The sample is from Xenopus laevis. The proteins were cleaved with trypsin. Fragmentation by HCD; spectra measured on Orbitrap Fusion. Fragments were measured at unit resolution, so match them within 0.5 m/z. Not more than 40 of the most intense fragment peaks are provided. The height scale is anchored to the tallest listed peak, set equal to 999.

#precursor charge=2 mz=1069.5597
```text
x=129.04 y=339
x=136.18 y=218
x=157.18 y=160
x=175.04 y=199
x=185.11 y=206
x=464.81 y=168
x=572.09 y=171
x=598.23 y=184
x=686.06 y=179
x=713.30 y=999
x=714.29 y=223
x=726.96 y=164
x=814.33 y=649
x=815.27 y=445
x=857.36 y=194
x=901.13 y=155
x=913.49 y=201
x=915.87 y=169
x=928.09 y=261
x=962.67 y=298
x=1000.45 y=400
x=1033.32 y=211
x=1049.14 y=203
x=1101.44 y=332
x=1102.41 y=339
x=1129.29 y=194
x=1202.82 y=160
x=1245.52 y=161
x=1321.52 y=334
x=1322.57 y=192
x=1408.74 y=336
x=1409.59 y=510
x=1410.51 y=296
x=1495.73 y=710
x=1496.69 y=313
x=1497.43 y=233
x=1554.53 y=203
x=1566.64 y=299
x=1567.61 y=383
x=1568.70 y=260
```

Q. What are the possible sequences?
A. ALATNTASSGYTSVTPQSILR
Confidence: 0.99
Alternatives: nothing close

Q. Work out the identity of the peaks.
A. 713.30 -> y6 | 1495.73 -> y14 | 814.33 -> y7 | 1000.45 -> y9 | 1408.74 -> y13 | 1321.52 -> y12 | 1101.44 -> y10 | 1496.69 -> y14 13C | 1566.64 -> y15 | 714.29 -> y6 13C | 136.18 -> imm Y | 185.11 -> b2 | 913.49 -> y8 | 175.04 -> y1 | 857.36 -> b10-NH3 | 1322.57 -> y12 13C | 598.23 -> y5-H2O | 572.09 -> b6 | 157.18 -> a2 or y1-H2O

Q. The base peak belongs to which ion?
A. m/z 713.30 represents y6, namely the last 6 residues (PQSILR), charge 1+.

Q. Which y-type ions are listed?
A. y1, y6, y7, y8, y9, y10, y12, y13, y14 and y15.

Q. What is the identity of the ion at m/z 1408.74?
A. m/z 1408.74 is identified as y13, representing the last 13 residues (SGYTSVTPQSILR), charge 1+.